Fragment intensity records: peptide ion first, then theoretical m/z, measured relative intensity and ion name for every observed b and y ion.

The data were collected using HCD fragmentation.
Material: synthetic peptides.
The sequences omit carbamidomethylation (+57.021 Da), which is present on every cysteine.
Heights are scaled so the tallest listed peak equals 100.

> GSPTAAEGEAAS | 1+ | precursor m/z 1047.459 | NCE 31
343.161 46 b4+
414.198 55 b5+
485.235 100 b6+
614.278 68 b7+
634.268 49 y7+
671.299 56 b8+
800.342 100 b9+
871.379 60 b10+
903.405 70 y10+
942.416 68 b11+

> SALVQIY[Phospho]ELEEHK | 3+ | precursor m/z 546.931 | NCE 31
147.113 25 y1+
159.076 82 b2+
272.160 76 b3+
284.172 43 y2+
371.229 7 b4+
413.214 28 y3+
514.210 30 y7++
542.257 42 y4+
570.752 43 y8++
634.782 56 y9++
655.341 37 y5+
684.316 83 y10++
740.858 26 y11++
784.384 36 y6+
1027.413 100 y7+
1140.497 85 y8+

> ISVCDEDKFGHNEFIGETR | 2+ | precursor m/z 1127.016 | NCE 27
175.119 15 y1+
276.167 59 y2+
300.192 7 b3+
460.222 6 b4+
462.231 43 y4+
575.249 10 b5+
575.315 10 y5+
704.292 7 b6+
717.860 24 y12++
722.383 27 y6+
775.373 12 y13++
819.319 42 b7+
839.895 26 y14++
851.426 17 y7+
897.408 12 y15++
947.414 18 b8+
965.469 43 y8+
977.423 37 y16++
1026.958 30 y17++
1070.474 36 y18++
1094.482 29 b9+
1102.528 31 y9+
1151.504 13 b10+
1159.549 100 y10+
1288.563 20 b11+
1306.617 59 y11+
1402.606 11 b12+
1434.712 45 y12+
1531.648 11 b13+
1549.739 16 y13+
1678.782 20 y14+
1791.801 15 b15+
1793.809 8 y15+
1977.865 12 b17+

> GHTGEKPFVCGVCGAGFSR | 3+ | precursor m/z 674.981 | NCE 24
175.119 3 y1+
195.088 85 b2+
262.151 3 y2+
296.135 22 b3+
353.157 2 b4+
377.669 15 y7++
409.219 2 y3+
427.203 3 y8++
427.711 5 b8++
455.714 3 y9++
466.241 14 y4+
477.246 16 b9++
482.199 8 b5+
535.729 20 y10++
537.278 7 y5+
557.261 20 b10++
585.263 3 y11++
585.772 20 b11++
594.299 42 y6+
610.294 9 b6+
635.306 40 b12++
707.324 18 y13++
715.321 14 b13++
743.832 3 b14++
754.330 77 y7+
771.371 8 y14++
779.350 4 b15++
807.861 2 b16++
835.893 4 y15++
853.398 10 y8+
854.416 7 b8+
864.403 48 y16++
881.395 3 b17++
910.420 39 y9+
914.927 100 y17++
953.484 9 b9+
1070.451 27 y10+
1113.515 3 b10+
1169.519 5 y11+
1170.536 7 b11+
1269.604 6 b12+
1413.640 10 y13+

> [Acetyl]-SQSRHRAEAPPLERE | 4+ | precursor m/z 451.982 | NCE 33
148.060 2 y1+
304.162 9 y2+
322.174 1 y5++
332.165 3 b8+++
355.844 4 b9+++
370.701 2 y6++
388.195 2 b10+++
397.704 2 b6++
433.204 21 y3+
497.744 67 b8++
533.263 100 b9++
546.288 23 y4+
581.789 5 b10++
643.341 28 y5+

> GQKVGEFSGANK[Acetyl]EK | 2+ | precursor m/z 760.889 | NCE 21
186.087 14 b2+
314.182 15 b3+
413.251 65 b4+
470.272 6 b5+
599.315 22 b6+
668.349 60 y12++
687.836 8 b13++
688.362 23 y6+
746.383 19 b7+
775.394 24 y7+
833.415 7 b8+
922.463 30 y8+
961.474 6 b10+
1051.505 6 y9+
1108.527 100 y10+
1207.595 56 y11+
1245.622 5 b12+